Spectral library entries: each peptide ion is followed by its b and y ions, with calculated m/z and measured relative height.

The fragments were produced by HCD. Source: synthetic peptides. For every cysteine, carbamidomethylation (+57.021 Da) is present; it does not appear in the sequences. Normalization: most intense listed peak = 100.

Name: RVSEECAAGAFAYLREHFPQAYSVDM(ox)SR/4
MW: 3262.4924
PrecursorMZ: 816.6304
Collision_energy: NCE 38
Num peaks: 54
172.11 4 b3(2+)
175.12 24 y1
256.18 15 b2
262.15 15 y2
301.15 11 b5(2+)
343.21 6 b3
381.17 15 b6(2+)
409.19 39 y3
416.68 30 b7(2+)
452.20 25 b8(2+)
472.25 33 b4
480.71 30 b9(2+)
516.23 14 b10(2+)
524.21 27 y4
528.24 5 y13(3+)
536.74 2 y9(2+)
585.27 33 y10(2+)
589.77 5 b11(2+)
601.29 61 b5
604.29 3 b16(3+)
623.28 20 y5
625.29 6 b12(2+)
649.98 13 b17(3+)
658.80 3 y11(2+)
699.00 6 b18(3+)
710.31 59 y6
731.35 4 b19(3+)
761.32 47 b6
774.04 11 b20(3+)
797.71 6 b21(3+)
811.39 5 y21(3+)
832.36 57 b7
841.41 23 b15(2+)
869.90 3 y14(2+)
873.38 45 y7
903.40 19 b8
905.93 60 b16(2+)
926.44 5 y15(2+)
944.41 57 y8
952.45 18 b25(3+)
974.46 100 b17(2+)
1003.45 30 y26(3+)
1007.98 11 y16(2+)
1031.46 54 b10
1043.49 12 y17(2+)
1047.99 65 b18(2+)
1072.47 17 y9
1117.03 8 y18(2+)
1152.55 6 y19(2+)
1160.55 5 b20(2+)
1169.53 20 y10
1178.53 6 b11
1181.06 4 y20(2+)
1249.56 9 b12

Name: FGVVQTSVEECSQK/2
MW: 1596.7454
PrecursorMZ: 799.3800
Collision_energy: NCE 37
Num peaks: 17
147.11 10 y1
205.10 89 b2
275.17 9 y2
304.17 100 b3
362.20 31 y3
403.23 8 b4
522.23 53 y4
531.29 2 b5
632.34 1 b6
651.28 38 y5
780.32 43 y6
879.39 20 y7
966.42 40 y8
1067.47 53 y9
1195.53 16 y10
1294.59 10 y11
1450.68 1 y13

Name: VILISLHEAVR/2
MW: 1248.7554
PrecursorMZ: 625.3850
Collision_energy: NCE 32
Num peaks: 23
175.12 8 y1
213.16 62 b2
274.19 2 y2
306.17 7 y5(2+)
326.24 35 b3
345.22 8 y3
362.71 3 y6(2+)
406.22 17 y7(2+)
439.33 3 b4
462.77 19 y8(2+)
474.27 11 y4
519.31 39 y9(2+)
526.36 2 b5
575.85 10 y10(2+)
611.33 32 y5
724.41 19 y6
811.44 100 y7
905.55 1 b8
924.53 59 y8
976.58 1 b9
1037.61 72 y9
1075.65 1 b10
1150.69 2 y10

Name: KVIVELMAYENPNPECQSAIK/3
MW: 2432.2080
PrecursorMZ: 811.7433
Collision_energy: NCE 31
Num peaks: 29
147.11 18 y1
228.17 3 b2
260.20 6 y2
331.23 2 y3
341.25 5 b3
407.25 1 b7(2+)
418.27 8 y4
440.32 7 b4
442.77 3 b8(2+)
466.73 24 y8(2+)
523.75 2 y9(2+)
546.32 5 y5
569.37 7 b5
572.28 18 y10(2+)
629.30 6 y11(2+)
682.45 17 b6
694.37 2 b12(2+)
706.36 19 y6
813.49 19 b7
835.40 10 y7
884.53 38 b8
932.45 100 y8
997.45 2 y17(2+)
1046.49 10 y9
1047.59 16 b9
1143.55 25 y10
1176.63 13 b10
1257.59 3 y11
1290.68 12 b11

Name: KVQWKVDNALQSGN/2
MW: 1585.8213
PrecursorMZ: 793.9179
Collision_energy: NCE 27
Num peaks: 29
133.06 39 y1
190.08 16 y2
228.17 14 b2
277.11 43 y3
356.23 33 b3
405.17 72 y4
518.26 26 y5
535.29 8 b9(2+)
542.31 30 b4
589.29 8 y6
591.84 18 b10(2+)
655.86 100 b11(2+)
670.40 28 b5
699.38 51 b12(2+)
703.34 15 y7
727.89 45 b13(2+)
729.87 9 y13(2+)
769.47 35 b6
818.36 7 y8
884.50 29 b7
917.43 6 y9
998.54 13 b8
1045.53 22 y10
1069.58 36 b9
1182.66 89 b10
1231.61 28 y11
1310.72 28 b11
1359.67 15 y12
1458.73 7 y13

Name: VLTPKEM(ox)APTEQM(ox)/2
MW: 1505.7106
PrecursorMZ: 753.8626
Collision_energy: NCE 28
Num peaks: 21
166.05 92 y1
213.16 100 b2
294.11 58 y2
314.21 38 b3
423.15 5 y3
524.20 3 y4
597.26 48 y10(2+)
621.25 74 y5
647.79 22 y11(2+)
668.40 6 b6
671.34 3 b12(2+)
692.29 20 y6
815.43 12 b7
886.47 35 b8
968.37 4 y8
1084.57 10 b10
1096.46 5 y9
1193.52 50 y10
1213.61 22 b11
1294.57 21 y11
1341.67 10 b12

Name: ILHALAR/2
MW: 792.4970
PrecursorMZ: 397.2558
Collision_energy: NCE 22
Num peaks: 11
175.12 4 y1
227.18 7 b2
246.16 1 y2
284.17 100 y5(2+)
340.71 22 y6(2+)
359.24 5 y3
364.23 11 b3
430.28 21 y4
435.27 2 b4
567.34 32 y5
680.42 4 y6

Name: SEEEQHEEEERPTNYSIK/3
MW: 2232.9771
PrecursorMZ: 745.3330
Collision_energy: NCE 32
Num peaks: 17
147.11 94 y1
217.08 100 b2
260.20 27 y2
346.12 27 b3
347.23 20 y3
475.17 26 b4
554.29 32 y9(2+)
683.34 18 y11(2+)
740.28 14 b6
747.86 33 y12(2+)
816.39 66 y13(2+)
822.44 20 y7
862.85 43 b14(2+)
944.39 27 b15(2+)
987.90 33 b16(2+)
1009.46 38 y16(2+)
1365.66 14 y11

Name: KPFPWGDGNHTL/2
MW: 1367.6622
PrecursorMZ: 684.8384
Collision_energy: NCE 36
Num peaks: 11
132.10 42 y1
226.15 63 b2
373.22 70 b3
498.73 18 y9(2+)
568.77 24 b10(2+)
572.26 22 y10(2+)
656.36 26 b5
713.32 51 y7
899.40 27 y8
996.45 96 y9
999.47 100 b9

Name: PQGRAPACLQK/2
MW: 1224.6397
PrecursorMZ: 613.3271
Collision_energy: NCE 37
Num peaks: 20
147.11 69 y1
226.12 43 b2
275.17 20 y2
339.69 17 b7(2+)
388.26 11 y3
419.70 100 b8(2+)
439.24 23 b4
476.25 30 b9(2+)
510.28 22 b5
540.27 15 b10(2+)
548.29 7 y4
564.80 11 y10(2+)
678.37 44 b7
716.38 12 y6
787.41 8 y7
838.40 74 b8
951.48 67 b9
1000.54 33 y9
1079.54 35 b10
1128.59 15 y10

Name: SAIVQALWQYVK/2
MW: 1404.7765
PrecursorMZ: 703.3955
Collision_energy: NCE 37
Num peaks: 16
147.11 28 y1
159.08 35 b2
246.18 14 y2
272.16 100 b3
371.23 12 b4
409.24 37 y3
537.30 30 y4
570.32 8 b6
683.41 1 b7
723.38 42 y5
836.47 22 y6
869.49 1 b8
907.50 35 y7
1035.56 19 y8
1134.63 16 y9
1247.71 1 y10

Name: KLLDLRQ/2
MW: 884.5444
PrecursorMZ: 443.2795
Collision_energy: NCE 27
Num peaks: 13
147.08 5 y1
242.19 13 b2
303.18 3 y2
322.69 1 y5(2+)
355.27 5 b3
370.24 5 b6(2+)
416.26 70 y3
470.30 15 b4
531.29 27 y4
583.38 1 b5
644.37 100 y5
739.48 2 b6
757.46 81 y6